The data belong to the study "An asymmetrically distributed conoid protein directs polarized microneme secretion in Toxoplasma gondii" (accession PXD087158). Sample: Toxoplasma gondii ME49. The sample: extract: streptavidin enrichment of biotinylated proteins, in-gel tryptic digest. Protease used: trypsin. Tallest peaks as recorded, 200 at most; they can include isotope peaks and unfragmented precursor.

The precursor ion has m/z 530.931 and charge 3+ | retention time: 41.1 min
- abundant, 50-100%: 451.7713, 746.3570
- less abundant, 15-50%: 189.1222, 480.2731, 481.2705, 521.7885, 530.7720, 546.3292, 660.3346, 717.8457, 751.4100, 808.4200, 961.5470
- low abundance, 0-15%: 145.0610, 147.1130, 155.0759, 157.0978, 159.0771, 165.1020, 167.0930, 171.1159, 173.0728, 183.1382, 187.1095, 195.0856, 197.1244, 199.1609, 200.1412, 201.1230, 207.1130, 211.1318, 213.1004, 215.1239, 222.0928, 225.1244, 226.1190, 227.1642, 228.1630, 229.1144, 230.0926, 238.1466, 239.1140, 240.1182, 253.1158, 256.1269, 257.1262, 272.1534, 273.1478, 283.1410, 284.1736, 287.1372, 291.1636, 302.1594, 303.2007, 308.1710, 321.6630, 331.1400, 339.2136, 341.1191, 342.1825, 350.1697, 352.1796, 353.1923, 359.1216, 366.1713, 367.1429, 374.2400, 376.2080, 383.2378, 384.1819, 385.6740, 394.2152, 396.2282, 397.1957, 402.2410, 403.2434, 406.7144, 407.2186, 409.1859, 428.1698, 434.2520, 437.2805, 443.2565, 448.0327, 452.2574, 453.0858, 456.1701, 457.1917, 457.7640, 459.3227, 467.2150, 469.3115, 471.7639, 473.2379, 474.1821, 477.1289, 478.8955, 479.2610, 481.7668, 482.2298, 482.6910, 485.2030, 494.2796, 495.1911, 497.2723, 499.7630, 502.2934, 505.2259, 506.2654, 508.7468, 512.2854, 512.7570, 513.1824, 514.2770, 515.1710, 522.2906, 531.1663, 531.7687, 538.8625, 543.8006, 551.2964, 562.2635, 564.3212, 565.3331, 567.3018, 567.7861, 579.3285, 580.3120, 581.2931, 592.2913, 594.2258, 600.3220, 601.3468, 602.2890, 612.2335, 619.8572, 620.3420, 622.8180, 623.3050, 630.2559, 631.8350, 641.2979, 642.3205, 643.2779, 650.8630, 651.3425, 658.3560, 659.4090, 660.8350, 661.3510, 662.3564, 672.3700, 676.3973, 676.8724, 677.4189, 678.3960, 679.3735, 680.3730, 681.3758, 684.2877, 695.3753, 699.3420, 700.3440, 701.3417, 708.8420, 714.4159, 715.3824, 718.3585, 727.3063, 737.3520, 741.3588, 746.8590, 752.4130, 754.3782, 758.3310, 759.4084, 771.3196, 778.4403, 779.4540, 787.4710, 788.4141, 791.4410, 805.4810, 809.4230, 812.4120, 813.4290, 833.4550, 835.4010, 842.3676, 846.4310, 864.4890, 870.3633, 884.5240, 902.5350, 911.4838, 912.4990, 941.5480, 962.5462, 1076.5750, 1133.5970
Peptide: VGDGEGDPLADYVRK (confidence 99%)
Elemental formula: C68H107N19O25 | Theoretical neutral mass: 1589.7686 Da | Matched intensity: 24% | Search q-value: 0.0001 | Organism: Toxoplasma gondii | Precursor neutral mass: 1589.771 Da | Order not fixed by the main ion series: G4-E5, D11-R14
Peak assignments:
y1	147.11
b2	157.10
internal GDGE	359.12
y6++	376.21
y10++	567.30
y11-H2O++	622.82
y11-NH3++	623.31
y12++	660.33
y12++ M+1	660.84
y5	680.37
y5 M+1	681.38
y13-H2O++	708.84
y13++	717.85
y14-H2O++	737.35
y14++	746.36
y14++ M+1	746.86
y6	751.41
y6 M+1	752.41
y7	864.49
y8	961.55
y8 M+1	962.55
y9	1076.58
y10	1133.60